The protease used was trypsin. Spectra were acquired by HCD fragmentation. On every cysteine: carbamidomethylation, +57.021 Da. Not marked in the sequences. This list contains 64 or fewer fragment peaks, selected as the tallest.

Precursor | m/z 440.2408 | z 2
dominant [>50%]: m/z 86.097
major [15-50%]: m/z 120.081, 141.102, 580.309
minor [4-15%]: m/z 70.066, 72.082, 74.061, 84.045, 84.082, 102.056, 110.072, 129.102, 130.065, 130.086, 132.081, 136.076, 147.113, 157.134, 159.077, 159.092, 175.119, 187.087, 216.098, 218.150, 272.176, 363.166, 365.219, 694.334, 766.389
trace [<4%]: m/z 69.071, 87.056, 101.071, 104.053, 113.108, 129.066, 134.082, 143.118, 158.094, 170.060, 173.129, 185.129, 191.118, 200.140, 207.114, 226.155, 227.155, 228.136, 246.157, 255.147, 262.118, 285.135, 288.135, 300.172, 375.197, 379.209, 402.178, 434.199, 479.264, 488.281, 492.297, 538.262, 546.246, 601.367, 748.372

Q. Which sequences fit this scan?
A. LWTNFAK 99%

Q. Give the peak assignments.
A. 86.10 [imm(L/I)], 120.08 [imm(F)], 580.31 [y5], 159.09 [imm(W)], 272.18 [a2], 216.10 [internal-TN], 147.11 [y1], 766.39 [y6], 363.17 [internal-TNF], 84.08 [imm(K-NH3)], 129.10 [y1-H2O], 365.22 [y3], 218.15 [y2], 74.06 [imm(T)], 130.09 [y1-NH3], 87.06 [imm(N)], 300.17 [b2], 479.26 [y4], 262.12 [internal-NF], 288.14 [internal-WT], 748.37 [y6-H2O], 402.18 [internal-WTN], 200.14 [y2-H2O]

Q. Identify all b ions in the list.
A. b2.

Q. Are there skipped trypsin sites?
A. Missed sites: 0.